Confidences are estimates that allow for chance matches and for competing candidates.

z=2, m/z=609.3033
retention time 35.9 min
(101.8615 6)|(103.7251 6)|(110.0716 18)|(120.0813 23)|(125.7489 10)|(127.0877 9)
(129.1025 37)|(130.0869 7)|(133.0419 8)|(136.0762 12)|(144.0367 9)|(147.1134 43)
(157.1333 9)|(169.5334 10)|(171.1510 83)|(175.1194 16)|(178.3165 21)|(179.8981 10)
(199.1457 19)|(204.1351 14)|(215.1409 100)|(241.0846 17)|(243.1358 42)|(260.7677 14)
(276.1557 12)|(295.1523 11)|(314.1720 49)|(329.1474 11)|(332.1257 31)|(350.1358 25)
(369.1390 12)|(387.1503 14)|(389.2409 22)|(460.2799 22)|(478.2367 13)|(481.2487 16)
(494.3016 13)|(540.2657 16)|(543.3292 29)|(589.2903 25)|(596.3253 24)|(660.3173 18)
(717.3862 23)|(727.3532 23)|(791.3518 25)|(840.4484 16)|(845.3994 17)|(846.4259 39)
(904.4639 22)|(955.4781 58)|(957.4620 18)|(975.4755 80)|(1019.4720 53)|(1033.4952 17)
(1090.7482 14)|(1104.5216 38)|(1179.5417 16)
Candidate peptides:
1. LEEEQEALEK | 99%
Modifications: none
Chemical formula: C51H84N12O22
Calculated mass: 1216.5823 Da
Explained intensity: 40%
Bond coverage: 8 of 9
Neutral mass: 1216.592 Da
Peaks accounted for:
129.1025	y(1)-H2O
130.0869	y(1)-NH3
147.1134	y(1)
215.1409	a(2)
243.1358	b(2)
276.1557	y(2)
314.1720	internal-EAL
329.1474	internal-QEA
389.2409	y(3)
460.2799	y(4)
717.3862	y(6)
846.4259	y(7)
957.4620	y(8)-H2O
975.4755	y(8)
1104.5216	y(9)

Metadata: The digest was prepared with trypsin. Setup: Orbitrap Fusion Lumos, HCD.